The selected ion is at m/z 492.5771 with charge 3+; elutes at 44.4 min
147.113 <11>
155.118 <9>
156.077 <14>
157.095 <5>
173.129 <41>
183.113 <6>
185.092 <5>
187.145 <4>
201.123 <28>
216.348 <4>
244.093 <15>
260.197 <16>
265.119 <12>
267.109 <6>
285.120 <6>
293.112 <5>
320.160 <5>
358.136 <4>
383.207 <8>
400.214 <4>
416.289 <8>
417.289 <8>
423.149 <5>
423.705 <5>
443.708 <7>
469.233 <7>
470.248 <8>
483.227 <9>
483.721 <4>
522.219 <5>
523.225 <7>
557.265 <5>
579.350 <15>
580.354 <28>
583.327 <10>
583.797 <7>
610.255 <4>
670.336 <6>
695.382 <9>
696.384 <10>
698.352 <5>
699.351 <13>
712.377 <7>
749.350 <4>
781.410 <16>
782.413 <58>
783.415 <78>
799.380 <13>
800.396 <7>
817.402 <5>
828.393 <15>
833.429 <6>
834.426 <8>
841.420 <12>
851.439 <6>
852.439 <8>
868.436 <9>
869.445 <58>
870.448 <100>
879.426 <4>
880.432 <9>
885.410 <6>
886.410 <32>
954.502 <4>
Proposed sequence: YEQTIEELSHAR 90%
Precursor mass error: +2.9 ppm
Intensity explained: 9%
Protein: Thyroid hormone receptor interactor 11 (TRIP11, A0A3Q1MQ84)
Position in protein: 738-749
Species: Bos taurus
Observed mass: 1474.709 Da
Stretches of unproven order: Y1-E2, Q3-T4, S9-R12
Peaks accounted for:
147.113 <11> <?>
155.118 <9> <?>
156.077 <14> <?>
157.095 <5> <?>
173.129 <41> <?>
183.113 <6> <?>
185.092 <5> <?>
187.145 <4> <?>
201.123 <28> <?>
216.348 <4> <?>
244.093 <15> <?>
260.197 <16> <?>
265.119 <12> <a2>
267.109 <6> <?>
285.120 <6> <?>
293.112 <5> <b2>
320.160 <5> <?>
358.136 <4> <?>
383.207 <8> <?>
400.214 <4> <?>
416.289 <8> <?>
417.289 <8> <?>
423.149 <5> <?>
423.705 <5> <?>
443.708 <7> <?>
469.233 <7> <y8-NH3(2+)>
470.248 <8> <y4>
483.227 <9> <?>
483.721 <4> <?>
522.219 <5> <b4>
523.225 <7> <?>
557.265 <5> <?>
579.350 <15> <?>
580.354 <28> <?>
583.327 <10> <y5>
583.797 <7> <y10-NH3(2+)>
610.255 <4> <?>
670.336 <6> <?>
695.382 <9> <?>
696.384 <10> <?>
698.352 <5> <?>
699.351 <13> <?>
712.377 <7> <y6>
749.350 <4> <?>
781.410 <16> <?>
782.413 <58> <?>
783.415 <78> <?>
799.380 <13> <?>
800.396 <7> <?>
817.402 <5> <?>
828.393 <15> <?>
833.429 <6> <?>
834.426 <8> <?>
841.420 <12> <y7>
851.439 <6> <?>
852.439 <8> <?>
868.436 <9> <?>
869.445 <58> <?>
870.448 <100> <?>
879.426 <4> <?>
880.432 <9> <?>
885.410 <6> <?>
886.410 <32> <?>
954.502 <4> <y8>

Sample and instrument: The sample derives from Bos taurus. The sample: material: testes parenchyma. The peptides come from proteins digested with trypsin. Fragmentation was carried out by HCD, with Q Exactive as the instrument.